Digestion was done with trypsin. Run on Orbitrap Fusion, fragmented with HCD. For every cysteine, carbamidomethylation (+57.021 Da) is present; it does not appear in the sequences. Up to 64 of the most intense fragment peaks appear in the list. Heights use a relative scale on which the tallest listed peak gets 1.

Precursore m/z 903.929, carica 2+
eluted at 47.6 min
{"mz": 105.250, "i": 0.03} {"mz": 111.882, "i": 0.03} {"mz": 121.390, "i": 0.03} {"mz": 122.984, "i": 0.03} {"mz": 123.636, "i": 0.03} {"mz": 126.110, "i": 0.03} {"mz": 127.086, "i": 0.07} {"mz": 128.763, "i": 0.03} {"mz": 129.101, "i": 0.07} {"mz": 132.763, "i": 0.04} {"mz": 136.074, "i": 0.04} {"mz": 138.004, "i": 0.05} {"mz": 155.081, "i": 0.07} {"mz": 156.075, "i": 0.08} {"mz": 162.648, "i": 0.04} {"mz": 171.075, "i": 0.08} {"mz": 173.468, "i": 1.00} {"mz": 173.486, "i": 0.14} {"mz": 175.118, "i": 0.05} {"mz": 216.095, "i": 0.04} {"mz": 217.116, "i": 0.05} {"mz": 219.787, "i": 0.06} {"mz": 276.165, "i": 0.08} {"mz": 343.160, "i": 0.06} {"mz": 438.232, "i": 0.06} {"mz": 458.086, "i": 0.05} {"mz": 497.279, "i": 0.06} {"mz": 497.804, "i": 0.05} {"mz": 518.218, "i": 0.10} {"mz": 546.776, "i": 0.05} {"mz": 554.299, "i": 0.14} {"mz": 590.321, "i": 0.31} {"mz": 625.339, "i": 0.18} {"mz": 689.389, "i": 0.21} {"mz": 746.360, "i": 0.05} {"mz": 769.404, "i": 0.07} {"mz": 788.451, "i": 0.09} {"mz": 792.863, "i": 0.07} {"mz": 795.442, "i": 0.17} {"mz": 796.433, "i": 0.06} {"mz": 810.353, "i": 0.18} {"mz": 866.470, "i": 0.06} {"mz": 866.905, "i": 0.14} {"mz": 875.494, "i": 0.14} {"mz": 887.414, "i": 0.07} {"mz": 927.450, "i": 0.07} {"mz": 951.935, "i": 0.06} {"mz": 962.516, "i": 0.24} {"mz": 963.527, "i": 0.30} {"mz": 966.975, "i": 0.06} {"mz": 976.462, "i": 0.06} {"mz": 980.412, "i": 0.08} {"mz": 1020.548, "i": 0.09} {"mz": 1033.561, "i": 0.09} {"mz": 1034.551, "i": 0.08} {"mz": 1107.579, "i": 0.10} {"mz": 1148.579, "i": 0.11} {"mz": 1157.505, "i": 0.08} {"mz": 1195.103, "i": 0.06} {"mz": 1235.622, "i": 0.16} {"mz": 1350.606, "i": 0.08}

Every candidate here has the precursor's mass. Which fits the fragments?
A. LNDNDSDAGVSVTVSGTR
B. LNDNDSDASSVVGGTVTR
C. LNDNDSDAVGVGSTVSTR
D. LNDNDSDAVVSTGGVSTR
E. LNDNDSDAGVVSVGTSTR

B, peptide LNDNDSDASSVVGGTVTR.

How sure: secure, 99%
Fragment ions: 175.12 is y1+, 216.10 is int GGT, 276.17 is y2+, 343.16 is b3+, 590.32 is y6+, 689.39 is y7+, 788.45 is y8+, 875.49 is y9+, 962.52 is y10+, 1033.56 is y11+, 1148.58 is y12+, 1235.62 is y13+